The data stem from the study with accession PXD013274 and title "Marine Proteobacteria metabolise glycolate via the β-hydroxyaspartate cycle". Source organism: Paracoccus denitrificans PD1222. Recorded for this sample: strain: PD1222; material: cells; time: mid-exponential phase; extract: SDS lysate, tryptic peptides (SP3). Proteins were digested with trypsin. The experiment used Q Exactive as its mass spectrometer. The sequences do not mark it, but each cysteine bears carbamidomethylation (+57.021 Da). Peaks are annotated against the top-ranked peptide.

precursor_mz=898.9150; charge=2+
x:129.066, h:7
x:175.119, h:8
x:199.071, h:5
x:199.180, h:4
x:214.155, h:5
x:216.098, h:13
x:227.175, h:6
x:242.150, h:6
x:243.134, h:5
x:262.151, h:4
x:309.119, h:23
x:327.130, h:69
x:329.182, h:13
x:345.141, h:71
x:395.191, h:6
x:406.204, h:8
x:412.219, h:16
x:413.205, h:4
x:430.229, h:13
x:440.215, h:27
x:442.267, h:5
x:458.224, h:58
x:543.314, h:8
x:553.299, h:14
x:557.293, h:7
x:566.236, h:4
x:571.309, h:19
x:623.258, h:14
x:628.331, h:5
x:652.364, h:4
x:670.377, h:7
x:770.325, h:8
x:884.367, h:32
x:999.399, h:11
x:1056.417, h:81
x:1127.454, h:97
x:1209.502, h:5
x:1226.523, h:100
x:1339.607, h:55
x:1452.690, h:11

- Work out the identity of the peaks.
    175.119 y1
  262.151 y2
  406.204 y4
  566.236 y5
  623.258 y6
  770.325 y7
  884.367 y8
  999.399 y9
  1056.417 y10
  1127.454 y11
  1226.523 y12
  1339.607 y13
  1452.690 y14
  345.141 b3
  458.224 b4
  571.309 b5
  670.377 b6
  1209.502 y12-NH3
  199.071 b2-H2O
  327.130 b3-H2O
  440.215 b4-H2O
  553.299 b5-H2O
  652.364 b6-H2O
  430.229 a4
  543.314 a5
  129.066 AG internal
  199.180 II-CO internal
  214.155 QI-CO internal
  216.098 SQ internal
  227.175 II internal
  242.150 QI internal
  329.182 SQI internal
  442.267 SQII internal

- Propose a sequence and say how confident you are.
  ESQIIVAGDNFGCGSSR (99%)

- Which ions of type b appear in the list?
  b3, b4, b5 and b6.

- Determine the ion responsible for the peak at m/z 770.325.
  The peak at m/z 770.325 belongs to y7, i.e. the last 7 residues (FGCGSSR), charge 1+.

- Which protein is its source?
  3-isopropylmalate dehydratase small subunit (leuD, A1B515), residues 67 to 83.

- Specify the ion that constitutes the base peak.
  m/z 1226.523 is identified as y12, representing the last 12 residues (VAGDNFGCGSSR), charge 1+.